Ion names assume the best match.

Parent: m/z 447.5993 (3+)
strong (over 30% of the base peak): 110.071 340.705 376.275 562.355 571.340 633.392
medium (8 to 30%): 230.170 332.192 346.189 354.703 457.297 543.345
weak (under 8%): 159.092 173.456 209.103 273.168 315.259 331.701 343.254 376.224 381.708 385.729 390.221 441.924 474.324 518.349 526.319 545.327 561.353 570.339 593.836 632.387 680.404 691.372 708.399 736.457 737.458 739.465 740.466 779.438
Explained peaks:
mz,ion
376.275,y1
562.355,y2
633.392,y3
385.729,y4²⁺
343.254,b1
457.297,b2
571.340,b3
708.399,b4
354.703,b4²⁺
779.438,b5
390.221,b5²⁺
545.327,y2-NH3
273.168,y2-NH3²⁺
691.372,b4-NH3
346.189,b4-NH3²⁺
381.708,b5-NH3²⁺
315.259,a1
543.345,a3
680.404,a4
441.924,p-NH3³⁺
209.103,int. HA
110.071,imm H
159.092,imm W
230.170,whole tag
Suggested sequence: [TMT6plex]-INNHAWK[TMT6plex] - 99%
Formula: C56[13C]8H99N15[15N]2O14
Precursor neutral mass: 1339.776 Da
Residues whose order the peaks leave open: none

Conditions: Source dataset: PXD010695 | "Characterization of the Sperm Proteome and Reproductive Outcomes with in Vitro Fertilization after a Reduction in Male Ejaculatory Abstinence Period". Source organism: Homo sapiens. Sperm proteins digested with trypsin; label-free LC-MS/MS proteomics and analysis of lysine modifications (trimethyl, butyryl, propionyl, malonyl). Sample details: material: sperm from semen; clinical group: normal. The digesting enzyme was trypsin. The peptide ions were fragmented by HCD; the mass spectrometer was Orbitrap Fusion.